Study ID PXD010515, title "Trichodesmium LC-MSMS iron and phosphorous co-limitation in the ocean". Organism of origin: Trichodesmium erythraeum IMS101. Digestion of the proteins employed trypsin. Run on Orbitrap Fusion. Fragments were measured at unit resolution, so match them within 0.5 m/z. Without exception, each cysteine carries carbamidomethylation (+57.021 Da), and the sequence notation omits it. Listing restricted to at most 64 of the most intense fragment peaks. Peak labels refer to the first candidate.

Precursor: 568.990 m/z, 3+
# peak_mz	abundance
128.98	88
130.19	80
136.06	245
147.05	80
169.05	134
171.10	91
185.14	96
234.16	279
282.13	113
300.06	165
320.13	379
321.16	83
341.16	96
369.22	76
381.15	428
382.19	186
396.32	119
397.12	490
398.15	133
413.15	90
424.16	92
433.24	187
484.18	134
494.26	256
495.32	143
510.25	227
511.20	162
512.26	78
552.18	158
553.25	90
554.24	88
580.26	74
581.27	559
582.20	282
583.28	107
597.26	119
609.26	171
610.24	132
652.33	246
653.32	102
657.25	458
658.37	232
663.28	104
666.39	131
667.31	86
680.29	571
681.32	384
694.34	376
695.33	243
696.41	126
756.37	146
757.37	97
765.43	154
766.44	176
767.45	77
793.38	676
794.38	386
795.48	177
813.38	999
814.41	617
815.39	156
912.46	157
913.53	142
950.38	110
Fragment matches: 147.05 is y1 +K | 234.16 is y2 +S | 494.26 is y4 +LF | 657.25 is y5 +Y | 756.37 is y6 +V | 813.38 is y7 +G | 912.46 is y8 +V | 609.26 is b6 | 680.29 is b7 +A | 793.38 is b8 +L | 397.12 is b8^2 | 169.05 is a2 | 581.27 is a6 | 652.33 is a7 | 381.15 is y3 or b4 | 136.06 is imm Y | 658.37 is y5 M+1 | 794.38 is b8 M+1 | 814.41 is y7 M+1
Plausible peptides:
1. VPPSDLALVGVYLFSK, probability 0.99
Modified residues: none; Chemical formula: C82H129N17O22; Calculated mass: 1703.9498 Da; Share of listed intensity explained: 52%; Bonds covered: 9 of 15; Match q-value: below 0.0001; Observed mass: 1703.948 Da